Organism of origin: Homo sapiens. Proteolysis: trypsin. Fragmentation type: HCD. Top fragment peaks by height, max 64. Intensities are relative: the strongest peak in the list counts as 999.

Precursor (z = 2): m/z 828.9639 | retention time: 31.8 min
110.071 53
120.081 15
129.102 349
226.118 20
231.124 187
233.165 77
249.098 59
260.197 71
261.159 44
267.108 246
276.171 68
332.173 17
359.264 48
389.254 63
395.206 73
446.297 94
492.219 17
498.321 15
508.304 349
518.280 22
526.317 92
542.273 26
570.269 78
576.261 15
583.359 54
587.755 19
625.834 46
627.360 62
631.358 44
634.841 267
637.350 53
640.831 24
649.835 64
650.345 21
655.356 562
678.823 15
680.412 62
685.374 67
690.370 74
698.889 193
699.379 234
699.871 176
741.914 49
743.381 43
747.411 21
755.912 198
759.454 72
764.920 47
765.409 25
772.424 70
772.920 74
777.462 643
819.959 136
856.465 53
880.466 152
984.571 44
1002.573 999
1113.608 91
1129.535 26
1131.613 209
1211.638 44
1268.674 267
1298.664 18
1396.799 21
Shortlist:
- IFKHEPQPPHSVLK	confident, 99%
PTMs: none
Chemical formula: C78H121N21O19
Calculated monoisotopic mass: 1655.9148 Da
Explained intensity: 85%
Cleavages seen: 12 of 13
Source protein: NCK-interacting protein with SH3 domain (NCKIPSD, Q9NZQ3)
Precursor neutral mass: 1655.913 Da
Order not shown by the fragments: P6-Q7
Labelled peaks: y9 = 1002.573, y7 = 777.462, b5 = 655.356, y1-H2O = 129.102, b4-H2O = 508.304, y11 2+ = 634.841, y11 = 1268.674, int. HE = 267.108, y10 = 1131.613, b13 2+ = 755.912, y12 2+ = 698.889, b7 = 880.466, precursor-H2O 2+ = 819.959, y4 = 446.297, b4 = 526.317, y10-H2O = 1113.608, a2 = 233.165, y13 2+ iso1 = 772.920, b12-H2O 2+ = 690.370, int. KHE = 395.206, y7-H2O = 759.454, y2 = 260.197, y13 2+ = 772.424, int. FK = 276.171, b11 2+ = 649.835, b3 = 389.254, a5 = 627.360, y6 = 680.412, int. HE-H2O = 249.098, y5 = 583.359, b5-H2O = 637.350, imm. H = 110.071, y3 = 359.264, y11-H2O 2+ = 625.834, int. PPHSVL = 631.358, b2 = 261.159, b10 = 1211.638, y9-H2O = 984.571, int. FKHE = 542.273, b11-H2O 2+ = 640.831, int. PQ = 226.118, b11 = 1298.664, int. HEPQ = 492.219, int. PPH = 332.173, imm. F = 120.081, a4 = 498.321